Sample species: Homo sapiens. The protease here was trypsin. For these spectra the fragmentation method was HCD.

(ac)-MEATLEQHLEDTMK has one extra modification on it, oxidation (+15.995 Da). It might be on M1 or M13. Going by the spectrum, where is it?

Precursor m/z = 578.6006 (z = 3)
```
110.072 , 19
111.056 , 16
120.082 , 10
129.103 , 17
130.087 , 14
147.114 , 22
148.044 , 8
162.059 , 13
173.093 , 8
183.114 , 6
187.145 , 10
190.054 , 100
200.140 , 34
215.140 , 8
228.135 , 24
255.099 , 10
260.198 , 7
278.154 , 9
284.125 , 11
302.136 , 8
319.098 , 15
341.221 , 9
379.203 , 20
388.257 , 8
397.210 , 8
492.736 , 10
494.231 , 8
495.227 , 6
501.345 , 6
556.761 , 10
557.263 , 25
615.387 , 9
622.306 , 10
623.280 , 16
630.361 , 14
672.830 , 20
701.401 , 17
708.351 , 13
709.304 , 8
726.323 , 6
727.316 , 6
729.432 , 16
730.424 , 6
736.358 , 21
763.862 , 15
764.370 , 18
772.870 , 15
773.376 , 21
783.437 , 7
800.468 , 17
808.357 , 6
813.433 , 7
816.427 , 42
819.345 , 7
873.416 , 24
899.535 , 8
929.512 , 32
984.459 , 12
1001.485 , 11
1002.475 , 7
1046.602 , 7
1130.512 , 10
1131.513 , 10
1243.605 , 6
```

The site is M1, and the peptide is written (ac)-M(ox)EATLEQHLEDTMK. b1+ at 190.054, y6+ at 736.358 and y7+ at 873.416 will fit M1 but will not fit M13.

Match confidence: 0.99
Annotated peaks:
- immonium H, 110.072
- y1-H2O+, 129.103
- y1-NH3+, 130.087
- y1+, 147.114
- a1+, 162.059
- int(AT), 173.093
- int(TL-CO), 187.145
- b1+, 190.054
- int(TL), 215.140
- b2-CH4SO+, 255.099
- y2+, 278.154
- int(EAT-H2O), 284.125
- int(EAT), 302.136
- b2+, 319.098
- y3+, 379.203
- y4+, 494.231
- y9-H2O++, 556.761
- precursor-CH4SO+++, 557.263
- y10++, 622.306
- y5+, 623.280
- y11++, 672.830
- y12++, 708.351
- y6+, 736.358
- y13-H2O++, 763.862
- y13-H2O++ 13C, 764.370
- y13++, 772.870
- y13++ 13C, 773.376
- y7+, 873.416
- y8-NH3+, 984.459
- y8+, 1001.485
- y9+, 1130.512
- y9+ 13C, 1131.513
- y10+, 1243.605